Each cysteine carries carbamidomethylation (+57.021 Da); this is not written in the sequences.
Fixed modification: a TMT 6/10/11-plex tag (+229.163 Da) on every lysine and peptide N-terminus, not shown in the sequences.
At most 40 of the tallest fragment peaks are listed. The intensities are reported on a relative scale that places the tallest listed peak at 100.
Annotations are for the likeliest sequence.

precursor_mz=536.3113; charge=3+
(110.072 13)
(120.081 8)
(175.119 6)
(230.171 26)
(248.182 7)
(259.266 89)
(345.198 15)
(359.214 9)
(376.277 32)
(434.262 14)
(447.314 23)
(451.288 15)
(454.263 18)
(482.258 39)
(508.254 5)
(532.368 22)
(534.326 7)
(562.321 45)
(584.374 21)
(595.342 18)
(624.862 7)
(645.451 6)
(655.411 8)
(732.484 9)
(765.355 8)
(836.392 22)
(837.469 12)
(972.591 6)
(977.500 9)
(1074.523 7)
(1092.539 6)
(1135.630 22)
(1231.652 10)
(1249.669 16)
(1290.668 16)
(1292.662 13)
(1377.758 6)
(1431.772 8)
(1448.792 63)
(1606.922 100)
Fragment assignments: no ion series assigned
Top candidate: no confident match
Measured neutral mass: 1605.912 Da

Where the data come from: The material is from Bacillus subtilis PY79. The sample: strain: PY79; material: mature spores; extract: high pH reversed-phase peptide fraction; fraction: 4. Protease used: trypsin. Instrument for these spectra: Orbitrap Fusion.